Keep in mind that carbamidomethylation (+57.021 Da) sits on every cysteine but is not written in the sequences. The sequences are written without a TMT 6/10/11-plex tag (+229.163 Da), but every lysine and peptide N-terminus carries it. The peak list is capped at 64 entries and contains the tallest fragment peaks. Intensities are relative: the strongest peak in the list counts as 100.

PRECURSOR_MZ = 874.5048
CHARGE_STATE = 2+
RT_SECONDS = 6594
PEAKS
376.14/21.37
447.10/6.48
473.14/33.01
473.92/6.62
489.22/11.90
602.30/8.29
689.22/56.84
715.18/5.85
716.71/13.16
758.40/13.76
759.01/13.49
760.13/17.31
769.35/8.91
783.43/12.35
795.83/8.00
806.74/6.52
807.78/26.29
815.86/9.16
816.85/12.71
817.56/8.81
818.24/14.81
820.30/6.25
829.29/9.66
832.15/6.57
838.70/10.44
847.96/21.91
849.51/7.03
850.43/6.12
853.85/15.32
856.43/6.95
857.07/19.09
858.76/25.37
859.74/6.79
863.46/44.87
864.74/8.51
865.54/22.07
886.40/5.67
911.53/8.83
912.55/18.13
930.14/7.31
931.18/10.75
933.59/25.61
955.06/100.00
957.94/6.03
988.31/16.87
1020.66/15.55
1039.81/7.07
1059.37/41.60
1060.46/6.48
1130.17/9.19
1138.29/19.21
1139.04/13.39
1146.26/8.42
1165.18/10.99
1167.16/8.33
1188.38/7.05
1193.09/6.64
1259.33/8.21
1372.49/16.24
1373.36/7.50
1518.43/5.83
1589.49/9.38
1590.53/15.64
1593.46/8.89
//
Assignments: {"376.14": "y(1)", "489.22": "y(2)", "602.30": "y(3)", "818.24": "y(5)", "931.18": "y(6)", "988.31": "y(7)", "1059.37": "y(8)", "1188.38": "y(9)", "447.10": "b(2)", "760.13": "b(5)", "930.14": "b(7)", "1146.26": "b(9)", "1259.33": "b(10)", "1372.49": "b(11)", "689.22": "y(4) or b(4)", "865.54": "parent-H2O^2", "1060.46": "y(8)+i", "1373.36": "b(11)+i"}
Peptide call: GCLEAGLESLLK
Probability correct: 0.99
Runners-up: none found
Modifications: only the fixed ones; Elemental formula: C71[13C]8H136N16[15N]2O23S; Precursor mass error: -0.3 ppm; Explained intensity: 30%; Bonds covered: 9 of 11; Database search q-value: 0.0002; Source protein: F-box only protein 41 (Fbxo41, Q6NS60); Protein positions: 640-651; Organism: Mus musculus; Residues the ladder does not order: G1-C2, E8-S9

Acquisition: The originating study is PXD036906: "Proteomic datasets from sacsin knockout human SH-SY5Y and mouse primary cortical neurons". The sample derives from Mus musculus. Protease: trypsin. The fragments were produced by CID. Fragment tolerance: 0.5 m/z.